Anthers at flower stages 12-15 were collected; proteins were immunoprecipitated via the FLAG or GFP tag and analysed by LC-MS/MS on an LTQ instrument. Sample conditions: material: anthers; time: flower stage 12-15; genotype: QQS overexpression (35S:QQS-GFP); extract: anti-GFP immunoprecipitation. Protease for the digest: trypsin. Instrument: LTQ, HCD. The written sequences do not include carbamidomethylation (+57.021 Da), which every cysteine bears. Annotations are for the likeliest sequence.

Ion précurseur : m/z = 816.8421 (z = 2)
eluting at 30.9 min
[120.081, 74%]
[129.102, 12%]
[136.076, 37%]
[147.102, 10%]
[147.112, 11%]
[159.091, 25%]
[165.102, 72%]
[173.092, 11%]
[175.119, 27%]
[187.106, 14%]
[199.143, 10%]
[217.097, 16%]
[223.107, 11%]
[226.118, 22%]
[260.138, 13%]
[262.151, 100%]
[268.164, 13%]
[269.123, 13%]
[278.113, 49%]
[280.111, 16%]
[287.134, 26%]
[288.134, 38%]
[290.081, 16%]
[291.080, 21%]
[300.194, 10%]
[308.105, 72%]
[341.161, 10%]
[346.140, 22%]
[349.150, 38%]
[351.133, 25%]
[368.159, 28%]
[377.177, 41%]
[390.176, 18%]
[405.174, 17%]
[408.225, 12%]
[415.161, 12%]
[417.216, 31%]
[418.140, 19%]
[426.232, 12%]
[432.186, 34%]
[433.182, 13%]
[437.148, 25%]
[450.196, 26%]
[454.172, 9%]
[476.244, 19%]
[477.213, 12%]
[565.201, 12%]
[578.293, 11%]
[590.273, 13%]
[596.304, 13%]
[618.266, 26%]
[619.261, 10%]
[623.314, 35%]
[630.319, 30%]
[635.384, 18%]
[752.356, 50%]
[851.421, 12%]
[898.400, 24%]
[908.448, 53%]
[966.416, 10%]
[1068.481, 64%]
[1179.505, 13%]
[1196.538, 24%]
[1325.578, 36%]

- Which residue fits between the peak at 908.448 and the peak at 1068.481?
  The separation is 160.033, consistent with cysteine (C) with carbamidomethylation at residue mass 160.031.

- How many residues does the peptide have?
  13 residues long.

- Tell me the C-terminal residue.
  R = arginine.

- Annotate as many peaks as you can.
    120.081 immonium F
  175.119 y1+
  262.151 y2+
  280.111 a2+
  290.081 CE internal
  308.105 b2+
  377.177 y3+
  418.140 CEQ internal
  437.148 b3+
  476.244 y4+
  565.201 b4+
  623.314 y5+
  752.356 y6+
  851.421 y7+
  908.448 y8+
  1068.481 y9+
  1179.505 y10-NH3+
  1196.538 y10+
  1325.578 y11+

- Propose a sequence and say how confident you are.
  FCEQCGVEFVDSR, probability 99%

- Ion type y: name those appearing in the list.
  y1, y2, y3, y4, y5, y6, y7, y8, y9, y10 and y11.